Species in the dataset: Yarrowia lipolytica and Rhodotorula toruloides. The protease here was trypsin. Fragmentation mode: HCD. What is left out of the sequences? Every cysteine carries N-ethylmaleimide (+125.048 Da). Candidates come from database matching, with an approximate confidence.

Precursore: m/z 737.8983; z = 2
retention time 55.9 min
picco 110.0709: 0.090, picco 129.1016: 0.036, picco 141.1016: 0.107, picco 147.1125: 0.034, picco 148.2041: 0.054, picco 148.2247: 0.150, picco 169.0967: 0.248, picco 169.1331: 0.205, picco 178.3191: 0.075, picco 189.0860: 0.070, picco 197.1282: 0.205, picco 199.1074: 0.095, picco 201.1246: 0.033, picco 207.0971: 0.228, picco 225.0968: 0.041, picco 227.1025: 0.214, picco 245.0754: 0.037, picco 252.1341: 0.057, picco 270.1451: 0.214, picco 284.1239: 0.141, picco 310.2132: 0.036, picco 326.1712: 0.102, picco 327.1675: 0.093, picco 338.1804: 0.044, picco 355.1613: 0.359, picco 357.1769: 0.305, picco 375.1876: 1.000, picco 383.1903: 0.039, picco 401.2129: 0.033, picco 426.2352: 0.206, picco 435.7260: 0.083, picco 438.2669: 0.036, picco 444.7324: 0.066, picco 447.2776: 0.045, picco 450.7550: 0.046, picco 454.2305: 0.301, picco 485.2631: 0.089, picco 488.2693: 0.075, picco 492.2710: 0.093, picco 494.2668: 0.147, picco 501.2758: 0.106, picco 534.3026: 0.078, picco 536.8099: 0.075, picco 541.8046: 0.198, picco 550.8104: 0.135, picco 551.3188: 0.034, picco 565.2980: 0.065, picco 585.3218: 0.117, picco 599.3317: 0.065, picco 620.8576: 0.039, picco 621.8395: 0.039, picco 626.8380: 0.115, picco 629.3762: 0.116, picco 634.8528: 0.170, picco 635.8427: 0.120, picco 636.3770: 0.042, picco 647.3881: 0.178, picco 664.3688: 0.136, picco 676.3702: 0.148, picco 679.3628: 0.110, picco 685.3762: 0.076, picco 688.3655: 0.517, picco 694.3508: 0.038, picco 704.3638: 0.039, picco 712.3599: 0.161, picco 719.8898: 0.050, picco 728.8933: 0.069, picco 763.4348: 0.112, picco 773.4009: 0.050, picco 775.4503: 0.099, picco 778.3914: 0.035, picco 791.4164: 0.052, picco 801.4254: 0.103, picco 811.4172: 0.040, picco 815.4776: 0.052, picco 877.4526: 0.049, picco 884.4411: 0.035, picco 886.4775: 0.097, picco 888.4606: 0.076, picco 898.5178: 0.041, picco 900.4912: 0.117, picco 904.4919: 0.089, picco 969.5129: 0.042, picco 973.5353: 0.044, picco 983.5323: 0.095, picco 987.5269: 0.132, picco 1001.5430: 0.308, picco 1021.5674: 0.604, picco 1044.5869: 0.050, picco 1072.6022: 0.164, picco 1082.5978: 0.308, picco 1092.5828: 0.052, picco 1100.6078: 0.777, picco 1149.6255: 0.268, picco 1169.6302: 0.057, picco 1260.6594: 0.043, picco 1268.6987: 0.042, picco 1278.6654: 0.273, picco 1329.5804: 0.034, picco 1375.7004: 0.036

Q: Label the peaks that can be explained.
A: 207.10 = y2, 375.19 = y4, 488.27 = y5, 712.36 = y7, 1021.57 = y10, 1149.63 = y12, 1278.67 = y13, 688.37 = y14²⁺, 197.13 = b2, 326.17 = b3, 383.19 = b4, 454.23 = b5, 664.37 = b7, 763.43 = b8, 900.49 = b9, 450.76 = b9²⁺, 987.53 = b10, 494.27 = b10²⁺, 1100.61 = b11, 550.81 = b11²⁺, 599.33 = b12²⁺, 1268.70 = b13, 634.85 = b13²⁺, 685.38 = b14²⁺, 189.09 = y2-H2O, 357.18 = y4-H2O, 694.35 = y7-H2O, 1260.66 = y13-H2O, 679.36 = y14-H2O²⁺, 969.51 = b10-H2O, 485.26 = b10-H2O²⁺, 1082.60 = b11-H2O, 541.80 = b11-H2O²⁺, 676.37 = b14-H2O²⁺, 169.13 = a2, 426.24 = a5, 728.89 = precursor-H2O²⁺, 141.10 = internal-AP-CO, 169.10 = internal-AP, 199.11 = internal-PE-CO, 201.12 = internal-SL, 225.10 = internal-HS, 227.10 = internal-PE, 252.13 = internal-PAT-H2O, 270.15 = internal-PAT, 284.12 = internal-PEG, 310.21 = internal-PLV, 338.18 = internal-HSL, 355.16 = internal-PEGA, 534.30 = internal-PLVHS, 565.30 = internal-PEGAPL, 647.39 = internal-PLVHSL, 110.07 = Imm-H

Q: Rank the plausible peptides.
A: VPEGAPLVHSLPATS
P(correct): 0.99